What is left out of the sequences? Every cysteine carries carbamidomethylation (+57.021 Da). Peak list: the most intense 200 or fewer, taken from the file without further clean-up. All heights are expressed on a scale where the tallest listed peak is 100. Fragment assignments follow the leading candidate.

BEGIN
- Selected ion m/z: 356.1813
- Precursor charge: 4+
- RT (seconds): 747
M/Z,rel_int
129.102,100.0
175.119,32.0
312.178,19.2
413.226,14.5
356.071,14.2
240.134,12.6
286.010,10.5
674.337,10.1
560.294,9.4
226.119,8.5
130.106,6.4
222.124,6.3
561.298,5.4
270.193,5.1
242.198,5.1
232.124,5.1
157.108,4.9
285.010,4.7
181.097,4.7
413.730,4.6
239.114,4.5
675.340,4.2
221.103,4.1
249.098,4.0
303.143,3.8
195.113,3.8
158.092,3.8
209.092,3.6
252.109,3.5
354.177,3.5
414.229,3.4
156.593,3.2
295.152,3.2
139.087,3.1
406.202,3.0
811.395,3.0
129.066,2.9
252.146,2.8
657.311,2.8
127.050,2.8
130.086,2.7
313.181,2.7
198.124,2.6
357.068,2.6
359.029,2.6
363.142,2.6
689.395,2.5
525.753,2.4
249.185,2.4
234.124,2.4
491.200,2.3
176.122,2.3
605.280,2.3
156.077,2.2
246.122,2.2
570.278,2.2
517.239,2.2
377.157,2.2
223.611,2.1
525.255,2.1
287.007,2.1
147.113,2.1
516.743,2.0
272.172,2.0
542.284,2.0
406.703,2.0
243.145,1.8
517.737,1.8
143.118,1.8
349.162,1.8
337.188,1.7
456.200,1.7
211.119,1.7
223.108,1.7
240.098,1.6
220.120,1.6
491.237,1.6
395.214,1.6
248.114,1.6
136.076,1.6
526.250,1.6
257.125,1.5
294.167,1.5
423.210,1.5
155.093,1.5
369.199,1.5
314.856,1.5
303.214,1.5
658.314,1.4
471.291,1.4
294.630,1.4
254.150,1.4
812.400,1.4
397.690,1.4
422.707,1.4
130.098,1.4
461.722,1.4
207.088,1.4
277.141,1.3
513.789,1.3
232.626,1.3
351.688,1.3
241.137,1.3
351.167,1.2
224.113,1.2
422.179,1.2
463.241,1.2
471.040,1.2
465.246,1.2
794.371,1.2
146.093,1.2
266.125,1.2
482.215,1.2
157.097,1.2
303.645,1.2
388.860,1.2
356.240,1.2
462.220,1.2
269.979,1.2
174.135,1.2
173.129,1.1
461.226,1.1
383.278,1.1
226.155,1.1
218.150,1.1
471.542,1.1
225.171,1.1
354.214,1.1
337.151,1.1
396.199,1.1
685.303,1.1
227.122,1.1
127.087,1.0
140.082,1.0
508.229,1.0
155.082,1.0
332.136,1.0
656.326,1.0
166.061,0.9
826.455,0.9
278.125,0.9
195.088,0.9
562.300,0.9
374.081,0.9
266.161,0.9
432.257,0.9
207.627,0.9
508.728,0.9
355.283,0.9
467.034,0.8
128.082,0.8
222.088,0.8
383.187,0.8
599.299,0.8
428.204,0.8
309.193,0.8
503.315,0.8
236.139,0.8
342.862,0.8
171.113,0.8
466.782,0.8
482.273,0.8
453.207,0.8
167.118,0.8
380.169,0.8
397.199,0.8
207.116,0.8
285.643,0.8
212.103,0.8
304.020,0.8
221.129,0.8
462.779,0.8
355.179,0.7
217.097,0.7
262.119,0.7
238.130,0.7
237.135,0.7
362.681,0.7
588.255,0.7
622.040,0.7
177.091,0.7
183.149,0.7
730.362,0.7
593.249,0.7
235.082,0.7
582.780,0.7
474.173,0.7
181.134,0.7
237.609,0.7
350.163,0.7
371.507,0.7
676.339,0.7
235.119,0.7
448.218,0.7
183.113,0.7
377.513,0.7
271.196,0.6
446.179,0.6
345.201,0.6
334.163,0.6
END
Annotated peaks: 175.119 (y(1)); 312.178 (y(2)); 156.593 (y(2)^2); 413.226 (y(3)); 207.116 (y(3)^2); 560.294 (y(4)); 674.337 (y(5)); 811.395 (y(6)); 406.202 (y(6)^2); 388.860 (y(9)^3); 157.108 (y(1)-18); 158.092 (y(1)-17); 294.167 (y(2)-18); 295.152 (y(2)-17); 395.214 (y(3)-18); 396.199 (y(3)-17); 542.284 (y(4)-18); 656.326 (y(5)-18); 657.311 (y(5)-17); 794.371 (y(6)-17); 397.690 (y(6)-17^2); 461.226 (y(7)-18^2); 461.722 (y(7)-17^2); 525.255 (y(8)-18^2); 525.753 (y(8)-17^2); 240.134 (b(2)-18); 337.188 (b(3)-18); 465.246 (b(4)-18); 730.362 (b(6)-18); 422.707 (b(7)-18^2); 354.177 (internal-PQQ); 354.214 (internal-KPQ); 380.169 (internal-QHN); 482.273 (internal-KPQQ); 491.237 (internal-PQQH); 508.229 (internal-QQHN); 605.280 (internal-PQQHN); 176.122 (y(1) iso1); 241.137 (b(2)-18 iso1); 313.181 (y(2) iso1); 355.179 (internal-PQQ iso1); 406.703 (y(6)^2 iso1); 414.229 (y(3) iso1); 462.220 (y(7)-17^2 iso1); 526.250 (y(8)-17^2 iso1); 561.298 (y(4) iso1); 562.300 (y(4) iso2); 658.314 (y(5)-17 iso1); 675.340 (y(5) iso1); 676.339 (y(5) iso2); 812.400 (y(6) iso1)
Peptide call: EKPQQHNFTHR, 99%
Chemical formula: C61H92N22O18
Precursor error: +0.1 ppm
Intensity explained: 33%
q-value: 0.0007
Source protein: Transducin beta-like protein 2 (TBL2, Q9Y4P3)
Organism: Homo sapiens
Order not fixed by the main ion series: E1-K2, P3-Q5

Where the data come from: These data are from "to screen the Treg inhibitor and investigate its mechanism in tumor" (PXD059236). The sample is from Homo sapiens. Experimental condition: strain: HEK293T expressing RUNX1-Clu-Myc; genotype: overexpression of RUNX1-Clu-Myc; treatment: MG132 then Lanatoside C; dose: MG132 5 µM; time: MG132 1 h, then Lanatoside C 6 h. The sample was digested using trypsin. These are HCD spectra acquired on Orbitrap Fusion Lumos.